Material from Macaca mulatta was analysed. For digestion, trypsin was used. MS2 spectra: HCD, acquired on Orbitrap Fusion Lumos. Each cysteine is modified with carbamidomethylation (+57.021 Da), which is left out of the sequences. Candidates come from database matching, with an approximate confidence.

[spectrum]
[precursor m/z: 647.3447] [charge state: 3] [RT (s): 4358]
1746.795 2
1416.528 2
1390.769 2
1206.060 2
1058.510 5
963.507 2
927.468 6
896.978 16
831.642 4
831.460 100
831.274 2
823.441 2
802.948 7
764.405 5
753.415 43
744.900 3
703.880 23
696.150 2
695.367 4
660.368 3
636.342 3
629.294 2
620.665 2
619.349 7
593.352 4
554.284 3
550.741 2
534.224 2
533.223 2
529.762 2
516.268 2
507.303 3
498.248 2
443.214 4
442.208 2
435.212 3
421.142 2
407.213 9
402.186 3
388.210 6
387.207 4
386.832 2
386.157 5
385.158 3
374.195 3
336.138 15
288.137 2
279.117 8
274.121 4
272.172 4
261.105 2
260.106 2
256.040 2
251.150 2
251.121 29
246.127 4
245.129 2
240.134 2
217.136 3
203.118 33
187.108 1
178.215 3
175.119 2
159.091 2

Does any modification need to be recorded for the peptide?
No, none to report.

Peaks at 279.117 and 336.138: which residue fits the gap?
It works out to 57.021, which fits glycine (G) (residue mass 57.021).

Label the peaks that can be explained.
y1 = 175.119; VS internal = 187.108; a2 = 251.121; LH internal = 251.150; b2-H2O = 261.105; y2 = 272.172; b2 = 279.117; MGV internal = 288.137; b3 = 336.138; MGVV internal = 387.207; b5-H2O = 516.268; y5 = 593.352; y12 2+ = 660.368; y13-NH3 2+ = 695.367; y13 2+ = 703.880; y14-NH3 2+ = 744.900; y14 2+ = 753.415; y15 2+ = 802.948; y16 2+ = 831.460; y17 2+ = 896.978; y9 = 963.507

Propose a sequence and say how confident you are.
- FMGVVSLRSPSGEALHPR - 0.99

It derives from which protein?
Alpha-2-HS-glycoprotein (EGK_11811, G7MJ30), residues 321 to 338 (shared; other genes: 1).

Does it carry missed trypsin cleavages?
1 left uncut: after R8.

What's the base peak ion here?
You are looking at y16 2+ at m/z 831.460, which corresponds to the last 16 residues (GVVSLRSPSGEALHPR), charge 2+.